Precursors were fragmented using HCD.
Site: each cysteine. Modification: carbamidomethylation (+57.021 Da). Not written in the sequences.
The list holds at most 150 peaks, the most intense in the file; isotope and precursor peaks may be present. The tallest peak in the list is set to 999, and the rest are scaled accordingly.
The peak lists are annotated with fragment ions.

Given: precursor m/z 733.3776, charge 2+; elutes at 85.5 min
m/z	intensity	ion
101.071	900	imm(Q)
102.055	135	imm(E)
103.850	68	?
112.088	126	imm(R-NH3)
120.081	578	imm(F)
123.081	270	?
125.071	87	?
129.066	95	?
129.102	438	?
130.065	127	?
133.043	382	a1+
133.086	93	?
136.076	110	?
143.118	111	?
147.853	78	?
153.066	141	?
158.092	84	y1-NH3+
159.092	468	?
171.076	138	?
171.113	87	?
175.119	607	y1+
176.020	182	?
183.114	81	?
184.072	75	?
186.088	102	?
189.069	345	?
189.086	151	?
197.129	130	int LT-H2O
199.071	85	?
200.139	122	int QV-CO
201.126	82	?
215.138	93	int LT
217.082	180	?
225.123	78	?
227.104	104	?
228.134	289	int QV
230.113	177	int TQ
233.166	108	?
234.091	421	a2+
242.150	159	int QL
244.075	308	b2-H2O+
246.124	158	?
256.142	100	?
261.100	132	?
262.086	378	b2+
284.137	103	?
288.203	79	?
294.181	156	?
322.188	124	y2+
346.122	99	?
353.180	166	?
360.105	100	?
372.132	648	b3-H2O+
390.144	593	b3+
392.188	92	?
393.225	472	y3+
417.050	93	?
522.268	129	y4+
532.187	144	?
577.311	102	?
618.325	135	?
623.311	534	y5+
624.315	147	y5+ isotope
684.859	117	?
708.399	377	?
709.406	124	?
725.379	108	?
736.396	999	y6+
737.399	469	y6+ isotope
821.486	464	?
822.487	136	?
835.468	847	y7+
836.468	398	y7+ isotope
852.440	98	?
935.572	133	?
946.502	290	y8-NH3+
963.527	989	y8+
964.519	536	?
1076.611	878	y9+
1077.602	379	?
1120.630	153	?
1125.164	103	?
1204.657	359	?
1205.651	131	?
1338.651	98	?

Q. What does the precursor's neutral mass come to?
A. 1464.741 Da. Working: subtract the proton mass 1.00728 from the m/z, then multiply by 2.

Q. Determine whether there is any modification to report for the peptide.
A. Modifications to report: none.

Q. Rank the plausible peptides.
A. CTQLQVLTEAFR
How sure: secure, 99%

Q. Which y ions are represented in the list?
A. y1, y2, y3, y4, y5, y6, y7, y8 and y9.

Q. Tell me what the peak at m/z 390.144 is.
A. For m/z 390.144, the assignment is b3+: the first 3 residues (CTQ), charge 1+.